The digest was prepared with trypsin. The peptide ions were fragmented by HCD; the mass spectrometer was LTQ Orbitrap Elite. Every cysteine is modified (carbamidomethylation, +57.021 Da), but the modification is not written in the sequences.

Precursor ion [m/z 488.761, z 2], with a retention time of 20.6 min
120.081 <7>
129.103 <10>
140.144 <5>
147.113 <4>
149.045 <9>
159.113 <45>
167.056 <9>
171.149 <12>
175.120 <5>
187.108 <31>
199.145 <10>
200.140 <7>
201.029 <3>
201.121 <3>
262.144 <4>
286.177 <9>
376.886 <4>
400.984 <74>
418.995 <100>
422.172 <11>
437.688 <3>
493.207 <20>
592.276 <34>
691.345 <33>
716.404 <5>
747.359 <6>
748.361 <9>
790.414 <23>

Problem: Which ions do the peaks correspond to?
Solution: {"y(1) +K": 147.113, "y(2) +D": 262.144, "y(3) +C": 422.172, "y(4) +A": 493.207, "y(5) +V": 592.276, "y(6) +V": 691.345, "y(7) +V": 790.414, "b(2) +SV": 187.108, "b(3) +V": 286.177, "y(1)-H2O": 129.103, "a(2)": 159.113, "int VV-CO": 171.149, "int VV": 199.145}

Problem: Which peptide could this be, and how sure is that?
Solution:
1. SVVVVACDK - firm

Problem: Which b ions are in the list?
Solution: b2 and b3.

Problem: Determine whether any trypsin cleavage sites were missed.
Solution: It has none.

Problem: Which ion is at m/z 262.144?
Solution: m/z 262.144 is identified as y(2), representing the last 2 residues (DK), charge 1+.